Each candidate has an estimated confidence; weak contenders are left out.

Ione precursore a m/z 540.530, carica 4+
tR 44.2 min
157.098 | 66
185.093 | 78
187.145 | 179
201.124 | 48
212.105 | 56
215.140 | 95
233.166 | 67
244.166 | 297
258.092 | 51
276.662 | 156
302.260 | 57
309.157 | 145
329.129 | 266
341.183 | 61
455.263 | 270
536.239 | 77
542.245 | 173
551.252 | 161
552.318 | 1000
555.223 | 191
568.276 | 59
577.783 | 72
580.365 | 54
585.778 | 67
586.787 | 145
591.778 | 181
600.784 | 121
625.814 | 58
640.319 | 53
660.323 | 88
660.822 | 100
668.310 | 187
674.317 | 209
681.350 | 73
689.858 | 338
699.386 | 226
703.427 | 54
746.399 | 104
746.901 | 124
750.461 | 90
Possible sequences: no confident match
Neutral mass: 2158.091 Da

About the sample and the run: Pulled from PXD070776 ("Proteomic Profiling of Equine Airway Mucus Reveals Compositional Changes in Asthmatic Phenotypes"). The origin of the sample is Equus caballus. Conditions of this sample: material: airway mucus from bronchoalveolar lavage fluid; extract: Alcian Blue precipitated mucus pellet, FASP tryptic digest. enzyme=trypsin. Fragmentation by HCD; spectra measured on Q Exactive HF.